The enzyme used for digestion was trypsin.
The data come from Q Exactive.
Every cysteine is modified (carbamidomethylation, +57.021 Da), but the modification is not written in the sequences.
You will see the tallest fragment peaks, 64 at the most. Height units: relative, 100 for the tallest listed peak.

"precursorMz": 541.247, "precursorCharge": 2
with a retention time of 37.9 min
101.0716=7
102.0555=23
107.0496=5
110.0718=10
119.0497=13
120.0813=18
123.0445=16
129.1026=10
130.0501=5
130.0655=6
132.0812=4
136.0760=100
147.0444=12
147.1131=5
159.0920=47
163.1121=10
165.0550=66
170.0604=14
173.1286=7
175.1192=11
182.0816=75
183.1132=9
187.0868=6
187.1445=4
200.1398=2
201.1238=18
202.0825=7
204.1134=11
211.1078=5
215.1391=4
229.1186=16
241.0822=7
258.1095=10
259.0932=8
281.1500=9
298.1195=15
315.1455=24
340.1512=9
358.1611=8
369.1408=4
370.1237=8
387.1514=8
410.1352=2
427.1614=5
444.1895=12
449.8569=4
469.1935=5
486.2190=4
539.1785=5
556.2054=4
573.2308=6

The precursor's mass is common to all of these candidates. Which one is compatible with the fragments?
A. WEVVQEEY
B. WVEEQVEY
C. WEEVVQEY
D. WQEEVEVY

It is D, WQEEVEVY. b and y ions matched in the spectrum: 1 for A, 1 for B, 1 for C and 5 for D.

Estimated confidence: 99%
Explained peaks: immonium Q (101.0716) | immonium E (102.0555) | immonium Y (136.0760) | immonium W (159.0920) | y1 (182.0816) | internal EV-28 (201.1238) | internal EV-18 (211.1078) | internal EV (229.1186) | internal EE-18 (241.0822) | internal QE (258.1095) | internal EE (259.0932) | y2 (281.1500) | b2-17 (298.1195) | b2 (315.1455) | internal EEV-18 (340.1512) | internal EEV (358.1611) | internal QEE-18 (369.1408) | internal QEE (387.1514) | b3-17 (427.1614) | b3 (444.1895) | internal QEEV (486.2190) | b4-17 (556.2054) | b4 (573.2308)